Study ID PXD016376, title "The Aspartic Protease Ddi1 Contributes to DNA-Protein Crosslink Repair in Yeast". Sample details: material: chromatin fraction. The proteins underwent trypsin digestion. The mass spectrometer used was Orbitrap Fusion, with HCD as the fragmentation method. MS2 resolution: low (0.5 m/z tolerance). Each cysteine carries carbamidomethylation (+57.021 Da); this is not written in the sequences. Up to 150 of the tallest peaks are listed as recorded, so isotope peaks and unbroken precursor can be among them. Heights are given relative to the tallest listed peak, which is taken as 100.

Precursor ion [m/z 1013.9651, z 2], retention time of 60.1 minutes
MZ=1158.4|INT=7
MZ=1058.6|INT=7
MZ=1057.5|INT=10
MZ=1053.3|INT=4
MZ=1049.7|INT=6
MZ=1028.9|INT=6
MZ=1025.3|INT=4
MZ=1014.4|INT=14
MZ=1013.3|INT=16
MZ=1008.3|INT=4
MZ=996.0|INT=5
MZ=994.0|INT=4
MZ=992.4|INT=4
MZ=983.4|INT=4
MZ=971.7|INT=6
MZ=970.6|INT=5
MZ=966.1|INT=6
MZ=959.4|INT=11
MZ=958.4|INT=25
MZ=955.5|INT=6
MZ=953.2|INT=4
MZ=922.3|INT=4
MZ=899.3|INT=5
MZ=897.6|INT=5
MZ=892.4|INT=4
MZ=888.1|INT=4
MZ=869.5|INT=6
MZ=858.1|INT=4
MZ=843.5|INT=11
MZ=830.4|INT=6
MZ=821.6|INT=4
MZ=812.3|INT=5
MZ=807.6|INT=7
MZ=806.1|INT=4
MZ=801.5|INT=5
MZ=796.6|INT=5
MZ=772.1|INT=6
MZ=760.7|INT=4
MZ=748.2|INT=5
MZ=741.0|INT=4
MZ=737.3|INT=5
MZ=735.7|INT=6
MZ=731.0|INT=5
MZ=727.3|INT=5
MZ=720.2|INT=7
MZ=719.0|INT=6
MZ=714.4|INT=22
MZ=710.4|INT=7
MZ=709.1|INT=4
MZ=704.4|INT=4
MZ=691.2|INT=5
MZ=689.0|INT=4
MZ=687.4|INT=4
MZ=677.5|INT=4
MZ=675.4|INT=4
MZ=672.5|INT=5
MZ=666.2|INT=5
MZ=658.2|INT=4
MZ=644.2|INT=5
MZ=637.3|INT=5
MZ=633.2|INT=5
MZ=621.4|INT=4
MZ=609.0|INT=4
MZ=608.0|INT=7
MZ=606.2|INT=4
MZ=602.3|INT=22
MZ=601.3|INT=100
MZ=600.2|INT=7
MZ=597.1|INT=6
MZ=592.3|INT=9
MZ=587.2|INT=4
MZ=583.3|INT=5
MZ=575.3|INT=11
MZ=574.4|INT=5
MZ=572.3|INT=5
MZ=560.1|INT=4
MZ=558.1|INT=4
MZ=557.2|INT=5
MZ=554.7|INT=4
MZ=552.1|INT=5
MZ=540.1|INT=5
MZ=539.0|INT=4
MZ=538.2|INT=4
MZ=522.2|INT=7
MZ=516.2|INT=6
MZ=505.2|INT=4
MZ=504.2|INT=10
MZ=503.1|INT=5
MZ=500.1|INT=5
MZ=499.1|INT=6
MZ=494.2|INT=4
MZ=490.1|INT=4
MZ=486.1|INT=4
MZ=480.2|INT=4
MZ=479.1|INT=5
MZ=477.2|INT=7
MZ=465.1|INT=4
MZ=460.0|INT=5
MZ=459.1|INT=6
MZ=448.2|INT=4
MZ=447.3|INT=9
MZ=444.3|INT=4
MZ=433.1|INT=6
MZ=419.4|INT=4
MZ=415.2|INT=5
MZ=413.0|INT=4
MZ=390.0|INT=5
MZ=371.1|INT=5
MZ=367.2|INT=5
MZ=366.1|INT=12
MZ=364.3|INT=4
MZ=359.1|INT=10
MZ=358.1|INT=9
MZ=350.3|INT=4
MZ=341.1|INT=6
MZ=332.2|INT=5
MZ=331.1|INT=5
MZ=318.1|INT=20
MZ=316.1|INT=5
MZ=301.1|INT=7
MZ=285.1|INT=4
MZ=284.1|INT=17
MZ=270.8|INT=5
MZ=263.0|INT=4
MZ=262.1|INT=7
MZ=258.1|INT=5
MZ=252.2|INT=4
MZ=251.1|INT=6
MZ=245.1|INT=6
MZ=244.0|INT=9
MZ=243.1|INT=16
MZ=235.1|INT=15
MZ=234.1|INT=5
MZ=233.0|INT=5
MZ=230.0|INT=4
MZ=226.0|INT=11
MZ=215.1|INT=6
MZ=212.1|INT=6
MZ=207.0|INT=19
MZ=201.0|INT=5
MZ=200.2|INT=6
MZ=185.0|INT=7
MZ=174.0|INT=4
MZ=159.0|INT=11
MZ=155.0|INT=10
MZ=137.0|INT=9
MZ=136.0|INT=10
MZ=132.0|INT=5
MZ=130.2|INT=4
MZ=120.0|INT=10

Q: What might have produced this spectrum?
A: SFNQDYNTVDELPWYK[Label:13C(6)15N(2)]
P(correct): 0.99
Alternative assignments: -

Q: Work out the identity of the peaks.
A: 120.0 [imm. F], 136.0 [imm. Y], 155.0 [y1], 159.0 [imm. W], 207.0 [a2], 235.1 [b2], 301.1 [y2-NH3], 318.1 [y2], 331.1 [b3-H2O], 459.1 [b4-H2O], 477.2 [b4], 504.2 [y3], 505.2 [y3 iso1], 575.3 [b5-NH3], 592.3 [b5], 601.3 [y4], 602.3 [y4 iso1], 714.4 [y5], 737.3 [b6-H2O], 843.5 [y6], 958.4 [y7], 959.4 [y7 iso1], 1057.5 [y8], 1058.6 [y8 iso1]

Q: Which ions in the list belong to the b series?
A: b2, b4 and b5.

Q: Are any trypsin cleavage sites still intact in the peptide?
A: There are none.

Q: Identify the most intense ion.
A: m/z 601.3 is assigned as y4, that is, the last 4 residues (PWYK), charge 1+.

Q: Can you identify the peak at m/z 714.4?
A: It is y5 at m/z 714.4: the last 5 residues (LPWYK), charge 1+.